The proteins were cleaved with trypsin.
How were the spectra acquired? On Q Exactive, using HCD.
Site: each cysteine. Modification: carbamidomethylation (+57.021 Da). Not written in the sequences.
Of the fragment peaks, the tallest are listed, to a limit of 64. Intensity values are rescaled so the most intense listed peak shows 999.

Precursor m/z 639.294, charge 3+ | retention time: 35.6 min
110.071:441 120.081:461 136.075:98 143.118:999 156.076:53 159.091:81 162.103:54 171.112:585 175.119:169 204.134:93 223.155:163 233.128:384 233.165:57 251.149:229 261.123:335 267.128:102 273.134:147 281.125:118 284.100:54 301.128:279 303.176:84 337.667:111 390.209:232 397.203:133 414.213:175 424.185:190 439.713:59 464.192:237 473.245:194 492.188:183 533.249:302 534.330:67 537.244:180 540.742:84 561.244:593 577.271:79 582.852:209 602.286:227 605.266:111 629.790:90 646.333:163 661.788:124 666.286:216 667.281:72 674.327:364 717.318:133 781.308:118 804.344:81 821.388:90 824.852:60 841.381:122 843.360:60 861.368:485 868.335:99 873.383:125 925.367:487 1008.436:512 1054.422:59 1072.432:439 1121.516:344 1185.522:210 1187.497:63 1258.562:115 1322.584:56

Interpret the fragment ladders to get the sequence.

The precursor m/z of 639.294 at charge 3+ translates to a neutral mass of 1914.860 Da.

We read the y series from the C-terminus, starting from water plus a proton (19.018):
y1 175.119: +156.101 = R
y2 303.176: +128.057 = Q
y3 390.209: +87.033 = S
y4 537.244: +147.035 = M(+15.99)
y5 666.286: +129.042 = E
y6 781.308: +115.022 = D
y7 868.335: +87.027 = S
y8 925.367: +57.032 = G
y9 1072.432: +147.065 = F
y10 1185.522: +113.090 = L/I
y11 1322.584: +137.062 = H
The last y ion falls 593.28 short of MH+, which corresponds to residues left unassigned

Putting the steps together: [593.28]HLFGSDEM(ox)SQR. This is not a full sequence. L stands for leucine or isoleucine, which have the same mass.

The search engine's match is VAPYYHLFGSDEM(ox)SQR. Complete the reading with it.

VAPYY weighs 593.285, for the gap of 593.28.
Its calculated mass is 1914.857 Da, and the precursor gives 1914.860.

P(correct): 99%
What each peak is: imm(H) = 110.07, imm(F) = 120.08, imm(Y) = 136.08, a(2)+ = 143.12, b(2)+ = 171.11, y(1)+ = 175.12, int. HL-CO = 223.16, int. PY-CO = 233.13, int. HL = 251.15, int. PY = 261.12, int. YH-CO = 273.13, int. YH = 301.13, y(2)+ = 303.18, y(3)+ = 390.21, int. YHL = 414.21, int. PYY = 424.19, int. YYH = 464.19, y(4)-CH4SO+ = 473.25, y(4)+ = 537.24, int. PYYH = 561.24, y(5)-CH4SO+ = 602.29, y(11)-CH4SO++ = 629.79, y(11)++ = 661.79, y(5)+ = 666.29, int. PYYHL = 674.33, y(6)-CH4SO+ = 717.32, y(6)+ = 781.31, y(7)-CH4SO+ = 804.34, y(13)++ = 824.85, y(14)-CH4SO++ = 841.38, y(8)-CH4SO+ = 861.37, y(7)+ = 868.34, y(14)++ = 873.38, y(8)+ = 925.37, y(9)-CH4SO+ = 1008.44, y(9)-H2O+ = 1054.42, y(9)+ = 1072.43, y(10)-CH4SO+ = 1121.52, y(10)+ = 1185.52, y(11)+ = 1322.58